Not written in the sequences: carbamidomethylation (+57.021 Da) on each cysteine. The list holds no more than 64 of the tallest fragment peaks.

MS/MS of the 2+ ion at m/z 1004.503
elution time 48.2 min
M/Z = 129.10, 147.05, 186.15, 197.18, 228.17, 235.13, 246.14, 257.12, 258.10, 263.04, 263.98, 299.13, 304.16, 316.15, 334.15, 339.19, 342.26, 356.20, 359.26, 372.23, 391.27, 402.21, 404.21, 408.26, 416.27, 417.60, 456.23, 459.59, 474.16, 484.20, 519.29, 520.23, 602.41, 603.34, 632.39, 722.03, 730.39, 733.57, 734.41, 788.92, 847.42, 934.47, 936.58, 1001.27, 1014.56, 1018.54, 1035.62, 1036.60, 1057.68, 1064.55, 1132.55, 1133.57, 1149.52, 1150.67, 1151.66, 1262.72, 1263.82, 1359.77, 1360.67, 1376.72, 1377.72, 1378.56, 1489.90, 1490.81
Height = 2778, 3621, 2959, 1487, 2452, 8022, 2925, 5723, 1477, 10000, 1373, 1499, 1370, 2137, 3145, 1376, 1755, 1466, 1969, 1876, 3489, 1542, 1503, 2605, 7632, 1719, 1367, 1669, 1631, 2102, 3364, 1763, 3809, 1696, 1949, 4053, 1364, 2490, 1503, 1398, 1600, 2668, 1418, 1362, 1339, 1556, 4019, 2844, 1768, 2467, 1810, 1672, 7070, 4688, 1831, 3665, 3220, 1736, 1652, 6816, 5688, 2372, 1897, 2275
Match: DFAGQINLNTSNMWGIVK, probability 0.99
Modified residues: none; Molecular formula: C89H138N24O27S; Theoretical neutral mass: 2006.9884 Da; Explained intensity: 66%; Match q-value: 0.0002; Neutral mass: 2006.991 Da; Stretches of unproven order: D1-F2
Identified fragments:
- y1-H2O, 129.10
- y1, 147.05
- y2-H2O, 228.17
- a2, 235.13
- y2, 246.14
- b2, 263.04
- b3-H2O, 316.15
- b3, 334.15
- y3-NH3, 342.26
- y3, 359.26
- b4, 391.27
- y4, 416.27
- b5, 519.29
- y5, 602.41
- y5 isotope, 603.34
- b6, 632.39
- y6, 733.57
- y6 isotope, 734.41
- y7, 847.42
- y8, 934.47
- y9-NH3, 1018.54
- y9, 1035.62
- y9 isotope, 1036.60
- y10-NH3, 1132.55
- y10, 1149.52
- y10 isotope, 1150.67
- y11, 1262.72
- y11 isotope, 1263.82
- y12-NH3, 1359.77
- y12-NH3 isotope, 1360.67
- y12, 1376.72
- y12 isotope, 1377.72
- y13, 1489.90

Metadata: Sample origin: Arabidopsis thaliana. Recorded for this sample: treatment: mock; material: seedlings; time: 2 h treatment; extract: anti-GFP immunoprecipitate, MAKR5 gel band 60-100 kDa. The peptides result from digestion with trypsin. Analysis was carried out on Orbitrap Fusion. Fragment masses are of low resolution, good to about 0.5 m/z.